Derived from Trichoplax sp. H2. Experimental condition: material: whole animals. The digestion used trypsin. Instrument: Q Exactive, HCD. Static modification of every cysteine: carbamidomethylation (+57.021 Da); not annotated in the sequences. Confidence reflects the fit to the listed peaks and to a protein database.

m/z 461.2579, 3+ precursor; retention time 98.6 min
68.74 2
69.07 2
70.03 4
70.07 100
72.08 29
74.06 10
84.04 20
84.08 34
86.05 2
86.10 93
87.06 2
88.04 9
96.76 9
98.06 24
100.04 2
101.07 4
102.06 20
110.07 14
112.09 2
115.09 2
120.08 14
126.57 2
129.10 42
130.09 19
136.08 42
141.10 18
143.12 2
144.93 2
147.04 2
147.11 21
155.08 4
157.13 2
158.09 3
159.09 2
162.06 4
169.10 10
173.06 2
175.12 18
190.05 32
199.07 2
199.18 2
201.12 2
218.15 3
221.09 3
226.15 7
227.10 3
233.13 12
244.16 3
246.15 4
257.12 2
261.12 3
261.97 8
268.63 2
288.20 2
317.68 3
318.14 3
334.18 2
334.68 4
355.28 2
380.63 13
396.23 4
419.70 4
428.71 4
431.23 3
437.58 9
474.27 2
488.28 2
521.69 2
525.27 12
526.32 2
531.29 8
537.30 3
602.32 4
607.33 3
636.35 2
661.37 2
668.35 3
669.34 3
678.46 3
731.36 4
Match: APYGLIVHGNNVK
Probability correct: 0.90
Modifications: none
Chemical formula: C63H100N18O17
Share of listed intensity explained: 62%
Backbone bonds with an ion: 6 of 12
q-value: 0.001
Protein match: Uncharacterized protein (TRIADDRAFT_62513, B3SE08)
Location: 470-482
Explained peaks:
147.11	y1
74.06	y1^2+
474.27	y4
531.29	y5
668.35	y6
334.68	y6^2+
607.33	y11^2+
437.58	y12^3+
169.10	b2
129.10	y1-H2O
130.09	y1-NH3
141.10	a2
221.09	internal YG
233.13	internal PY-CO
261.12	internal PY
318.14	internal PYG
334.18	internal YGL
70.07	imm. P
72.08	imm. V
84.08	imm. K-NH3
86.10	imm. L/I
87.06	imm. N
110.07	imm. H
136.08	imm. Y